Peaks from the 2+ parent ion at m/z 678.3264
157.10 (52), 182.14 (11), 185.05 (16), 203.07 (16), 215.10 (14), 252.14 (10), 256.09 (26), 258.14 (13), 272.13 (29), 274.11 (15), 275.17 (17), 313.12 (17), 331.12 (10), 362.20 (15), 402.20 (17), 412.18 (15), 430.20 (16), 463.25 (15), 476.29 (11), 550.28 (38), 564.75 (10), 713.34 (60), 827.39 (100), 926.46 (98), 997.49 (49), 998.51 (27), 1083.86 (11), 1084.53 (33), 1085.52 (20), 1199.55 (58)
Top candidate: GVDSAVNYSTSQK, confident, 99%
Modifications: none | Elemental formula: C56H90N16O23 | Calculated mass: 1354.6365 Da | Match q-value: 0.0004 | Protein match: Heterogeneous nuclear ribonucleoprotein L (BV898_04387, A0A1W0X3F1) | Protein positions: 115-127 | Protein's organism: Hypsibius exemplaris | Neutral mass: 1354.638 Da | Residues the ladder does not order: G1-V2, Q12-K13
Peaks accounted for:
| m/z | ion |
|---|---|
| 157.10 | b2 |
| 185.05 | internal DS-H2O |
| 203.07 | internal DS |
| 215.10 | internal VD |
| 256.09 | internal DSA-H2O |
| 258.14 | y2-NH3 |
| 272.13 | b3 |
| 274.11 | internal DSA |
| 275.17 | y2 |
| 362.20 | y3 |
| 402.20 | a5 |
| 412.18 | b5-H2O |
| 430.20 | b5 |
| 463.25 | y4 |
| 550.28 | y5 |
| 713.34 | y6 |
| 827.39 | y7 |
| 926.46 | y8 |
| 997.49 | y9 |
| 1084.53 | y10 |
| 1199.55 | y11 |

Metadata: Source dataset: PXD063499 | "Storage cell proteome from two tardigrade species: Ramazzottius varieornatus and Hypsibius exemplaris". Species in the dataset: Ramazzottius varieornatus and Hypsibius exemplaris. Conditions of this sample: material: storage cells; treatment: starved 48 h. Proteins were digested with trypsin. Peptides were fragmented with HCD and the spectra were recorded on Orbitrap Exploris 480.